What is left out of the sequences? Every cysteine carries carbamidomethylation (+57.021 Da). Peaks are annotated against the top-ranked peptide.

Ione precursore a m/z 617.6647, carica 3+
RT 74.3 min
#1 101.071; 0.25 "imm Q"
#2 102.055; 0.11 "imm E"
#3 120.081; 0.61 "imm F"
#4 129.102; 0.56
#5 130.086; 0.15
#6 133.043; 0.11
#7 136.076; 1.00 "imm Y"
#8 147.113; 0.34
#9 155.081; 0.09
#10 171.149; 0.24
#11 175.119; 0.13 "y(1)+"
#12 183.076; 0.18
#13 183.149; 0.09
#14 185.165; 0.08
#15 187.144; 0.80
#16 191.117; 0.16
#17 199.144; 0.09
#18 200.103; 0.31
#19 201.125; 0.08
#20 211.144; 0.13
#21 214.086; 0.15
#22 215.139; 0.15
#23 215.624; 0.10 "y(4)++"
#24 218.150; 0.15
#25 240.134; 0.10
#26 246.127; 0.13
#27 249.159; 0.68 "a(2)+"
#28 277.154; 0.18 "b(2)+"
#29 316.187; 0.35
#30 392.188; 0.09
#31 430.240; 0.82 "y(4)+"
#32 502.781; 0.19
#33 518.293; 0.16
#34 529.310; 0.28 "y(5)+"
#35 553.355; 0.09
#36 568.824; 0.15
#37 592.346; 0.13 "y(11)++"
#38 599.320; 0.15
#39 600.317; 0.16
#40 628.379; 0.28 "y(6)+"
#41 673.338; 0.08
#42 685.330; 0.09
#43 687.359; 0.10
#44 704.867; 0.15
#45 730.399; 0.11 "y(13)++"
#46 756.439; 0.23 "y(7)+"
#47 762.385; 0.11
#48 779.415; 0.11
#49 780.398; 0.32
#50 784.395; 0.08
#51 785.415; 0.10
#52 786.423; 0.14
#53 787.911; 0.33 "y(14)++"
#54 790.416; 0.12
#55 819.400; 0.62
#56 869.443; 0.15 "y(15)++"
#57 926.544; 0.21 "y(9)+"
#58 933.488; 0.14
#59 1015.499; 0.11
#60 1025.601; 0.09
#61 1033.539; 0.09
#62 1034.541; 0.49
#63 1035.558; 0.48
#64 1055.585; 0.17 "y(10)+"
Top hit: LYDFEKEGIQVVPSAR (probable, 90%)
Molecular formula: C84H131N21O26; Monoisotopic mass: 1849.9574 Da; Intensity explained: 39%; Neutral mass: 1849.972 Da; Order not fixed by the main ion series: F4-E5, G8-I9, P13-A15

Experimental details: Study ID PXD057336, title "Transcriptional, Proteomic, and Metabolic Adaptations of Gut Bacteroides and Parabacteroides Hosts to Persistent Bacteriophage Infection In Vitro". The study asks how gut Bacteroides and Parabacteroides hosts adapt to persistent phage infection (crAss-like and other phages), allowing phage and host to coexist. Four phage-host pairs were serially co-cultured with phage, or without phage as controls, for 5 days in FAB medium, with 4 biological replicates each. Cell pellets and culture supernatants were collected at mid-log phase on day 5 for proteomics. Enzyme: trypsin. Fragmentation by HCD; spectra measured on Orbitrap Exploris 480.